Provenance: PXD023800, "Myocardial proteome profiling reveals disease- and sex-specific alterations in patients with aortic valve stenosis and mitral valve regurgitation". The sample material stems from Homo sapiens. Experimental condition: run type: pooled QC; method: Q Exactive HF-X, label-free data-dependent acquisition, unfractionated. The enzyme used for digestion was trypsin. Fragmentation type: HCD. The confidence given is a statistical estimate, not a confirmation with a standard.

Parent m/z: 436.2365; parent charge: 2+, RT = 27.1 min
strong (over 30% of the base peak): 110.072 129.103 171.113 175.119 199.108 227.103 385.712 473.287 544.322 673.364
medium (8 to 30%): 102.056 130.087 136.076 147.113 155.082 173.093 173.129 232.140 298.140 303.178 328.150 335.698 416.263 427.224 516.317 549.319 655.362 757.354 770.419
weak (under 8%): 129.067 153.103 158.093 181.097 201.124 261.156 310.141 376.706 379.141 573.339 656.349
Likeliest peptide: TPEAGLAGR, 0.99
Modified residues: none | Molecular formula: C36H62N12O13 | Monoisotopic mass: 870.4559 Da | Precursor error: +2.9 ppm | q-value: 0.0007 | Protein match: Filamin-binding LIM protein 1 (FBLIM1, Q8WUP2) | Residues: 51-59 | Taxon: Homo sapiens | Precursor neutral mass: 870.458 Da | Order taken from the database: none
Peak annotations:
- E immonium, 102.056
- int(AG), 129.067
- y1-NH3, 158.093
- a2, 171.113
- y1, 175.119
- b2-H2O, 181.097
- b2, 199.108
- int(PE), 227.103
- y2, 232.140
- int(PEA), 298.140
- y3, 303.178
- b3-H2O, 310.141
- b3, 328.150
- y8-H2O²⁺, 376.706
- y8²⁺, 385.712
- y4, 416.263
- y5, 473.287
- y6, 544.322
- y7, 673.364
- y8, 770.419